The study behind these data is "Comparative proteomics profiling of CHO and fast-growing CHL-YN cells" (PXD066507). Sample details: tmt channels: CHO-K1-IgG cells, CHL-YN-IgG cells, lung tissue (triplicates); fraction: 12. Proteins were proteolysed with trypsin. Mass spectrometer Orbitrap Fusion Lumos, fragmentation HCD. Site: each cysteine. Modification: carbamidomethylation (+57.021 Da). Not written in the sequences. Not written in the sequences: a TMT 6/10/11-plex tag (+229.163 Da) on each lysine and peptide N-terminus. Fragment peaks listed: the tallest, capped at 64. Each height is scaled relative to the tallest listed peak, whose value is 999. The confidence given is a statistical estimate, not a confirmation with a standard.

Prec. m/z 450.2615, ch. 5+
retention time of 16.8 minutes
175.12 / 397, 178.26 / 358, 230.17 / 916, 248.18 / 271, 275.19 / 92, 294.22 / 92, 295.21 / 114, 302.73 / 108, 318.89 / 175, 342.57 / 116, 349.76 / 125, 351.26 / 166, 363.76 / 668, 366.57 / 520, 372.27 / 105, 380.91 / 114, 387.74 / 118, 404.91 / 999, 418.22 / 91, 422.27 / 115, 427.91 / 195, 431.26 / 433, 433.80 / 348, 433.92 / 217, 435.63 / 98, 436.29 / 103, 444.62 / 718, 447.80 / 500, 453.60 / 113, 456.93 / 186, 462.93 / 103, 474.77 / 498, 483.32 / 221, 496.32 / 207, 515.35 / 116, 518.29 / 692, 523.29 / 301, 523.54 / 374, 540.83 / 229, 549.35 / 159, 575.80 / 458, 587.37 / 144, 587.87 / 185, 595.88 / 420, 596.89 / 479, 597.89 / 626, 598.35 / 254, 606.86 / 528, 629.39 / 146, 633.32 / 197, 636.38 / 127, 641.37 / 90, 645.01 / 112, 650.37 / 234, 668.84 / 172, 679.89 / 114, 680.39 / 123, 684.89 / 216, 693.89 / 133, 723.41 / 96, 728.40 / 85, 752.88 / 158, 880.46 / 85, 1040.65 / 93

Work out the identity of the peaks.
175.12 y1; 230.17 cleaved tag; 294.22 b1 2+; 363.76 b2-NH3 2+; 366.57 b6 3+; 372.27 b2 2+; 387.74 y4 2+; 404.91 b7 3+; 431.26 y5 2+; 433.92 b8 3+; 447.80 b4-NH3 2+; 462.93 b9 3+; 474.77 y6 2+; 483.32 b5-NH3 2+; 515.35 y2-NH3; 518.29 y7 2+; 540.83 b6-NH3 2+; 549.35 b6 2+; 575.80 y8 2+; 598.35 b7-NH3 2+; 606.86 b7 2+; 629.39 y3-NH3; 633.32 y9 2+; 641.37 b8-H2O 2+; 650.37 b8 2+; 668.84 y10 2+; 684.89 b9-H2O 2+; 693.89 b9 2+; 728.40 b10-H2O 2+; 752.88 y12 2+

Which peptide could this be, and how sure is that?
KRPAADDSSSQNKR
Estimated probability: 0.99
Other contenders: none close

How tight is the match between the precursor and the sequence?
The m/z should be 450.2613 in theory, so the error is +0.5 ppm.

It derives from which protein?
Cyclin-dependent kinase inhibitor 1B (CDKN1B, Q60439), residues 153 to 166 (other genes whose proteins hold it: 1).